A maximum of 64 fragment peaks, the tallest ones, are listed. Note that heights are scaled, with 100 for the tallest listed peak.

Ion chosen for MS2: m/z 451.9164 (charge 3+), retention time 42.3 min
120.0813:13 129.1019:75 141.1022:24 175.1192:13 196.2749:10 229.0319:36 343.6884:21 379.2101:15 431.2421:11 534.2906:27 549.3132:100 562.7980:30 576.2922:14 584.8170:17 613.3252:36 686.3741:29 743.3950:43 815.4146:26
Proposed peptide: KTGPNLH(cam)GLFGR
Probability: 60%
Ion assignments: 175.1192 y1 | 379.2101 y3 | 549.3132 y5 | 743.3950 y6 | 534.2906 y9++ | 562.7980 y10++ | 613.3252 y11++ | 576.2922 int PNLH(cam)G | 120.0813 Imm-F

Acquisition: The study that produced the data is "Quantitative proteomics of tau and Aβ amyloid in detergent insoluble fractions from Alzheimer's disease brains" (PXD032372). Source organism: Homo sapiens. Recorded for this sample: material: frontal cortex; clinical group: Alzheimer's disease. Protease for the digest: Lys-N. The instrument was Orbitrap Eclipse, and the fragmentation method was HCD.